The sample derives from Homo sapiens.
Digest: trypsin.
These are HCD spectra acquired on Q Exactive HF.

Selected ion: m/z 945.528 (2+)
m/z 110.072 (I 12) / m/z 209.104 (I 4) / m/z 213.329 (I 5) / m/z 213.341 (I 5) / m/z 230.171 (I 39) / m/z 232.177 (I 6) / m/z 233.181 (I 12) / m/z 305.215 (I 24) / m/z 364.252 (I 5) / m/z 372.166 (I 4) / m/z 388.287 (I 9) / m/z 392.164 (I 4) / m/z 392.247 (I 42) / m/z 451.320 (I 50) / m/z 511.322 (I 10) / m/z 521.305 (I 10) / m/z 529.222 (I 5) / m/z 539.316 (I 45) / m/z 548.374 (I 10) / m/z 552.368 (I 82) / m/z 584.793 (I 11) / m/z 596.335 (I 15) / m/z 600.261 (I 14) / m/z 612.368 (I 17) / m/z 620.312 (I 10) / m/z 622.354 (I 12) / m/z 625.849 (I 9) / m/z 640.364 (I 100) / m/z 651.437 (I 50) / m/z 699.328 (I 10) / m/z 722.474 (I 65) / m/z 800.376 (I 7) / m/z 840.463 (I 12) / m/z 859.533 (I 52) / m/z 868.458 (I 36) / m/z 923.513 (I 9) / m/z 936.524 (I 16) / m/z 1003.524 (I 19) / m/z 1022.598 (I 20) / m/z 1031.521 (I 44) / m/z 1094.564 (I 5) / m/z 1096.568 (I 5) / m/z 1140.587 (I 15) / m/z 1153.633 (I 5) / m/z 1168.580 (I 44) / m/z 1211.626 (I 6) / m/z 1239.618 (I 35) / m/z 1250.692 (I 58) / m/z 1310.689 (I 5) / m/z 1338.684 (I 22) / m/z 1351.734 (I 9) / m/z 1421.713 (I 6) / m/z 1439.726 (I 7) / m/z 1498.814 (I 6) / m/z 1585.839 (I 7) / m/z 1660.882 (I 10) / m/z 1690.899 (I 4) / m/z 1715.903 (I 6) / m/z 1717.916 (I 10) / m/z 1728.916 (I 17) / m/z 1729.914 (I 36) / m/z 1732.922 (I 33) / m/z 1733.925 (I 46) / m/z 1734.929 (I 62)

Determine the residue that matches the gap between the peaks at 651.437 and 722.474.
Gap 71.037: alanine (A), residue mass 71.037.

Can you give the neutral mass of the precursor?
1889.041 Da = 2 × (m/z − 1.00728).

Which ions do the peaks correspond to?
640.364 -> b_3 | 552.368 -> y_2 | 722.474 -> y_4 | 1250.692 -> y_8 | 859.533 -> y_5 | 451.320 -> y_1 | 651.437 -> y_3 | 539.316 -> b_2 | 1031.521 -> b_6 | 1168.580 -> b_7 | 392.247 -> b_1 | 868.458 -> b_5 | 1239.618 -> b_8 | 305.215 -> whole tag | 1338.684 -> b_9 | 1022.598 -> y_6 | 1003.524 -> a_6 | 612.368 -> a_3 | 936.524 -> precursor-18^2 | 1140.587 -> a_7 | 600.261 -> int PMYHA | 110.072 -> imm. H | 622.354 -> b_3-18 | 840.463 -> a_5 | 584.793 -> b_7^2 | 620.312 -> b_8^2 | 521.305 -> b_2-18 | 699.328 -> int PMYHAV | 511.322 -> a_2 | 1351.734 -> y_9 | 625.849 -> y_8^2 | 1439.726 -> b_10 | 1211.626 -> a_8 | 1498.814 -> y_10 | 1421.713 -> b_10-18 | 529.222 -> int PMYH | 1310.689 -> a_9 | 364.252 -> a_1 | 1153.633 -> y_7 | 392.164 -> int PMY | 209.104 -> int HA | 372.166 -> int YHA

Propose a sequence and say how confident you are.
[+304.2071]-SFTPMYHAVTK[+304.2071]
Probability correct: 99%

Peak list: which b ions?
b1, b2, b3, b5, b6, b7, b8, b9 and b10.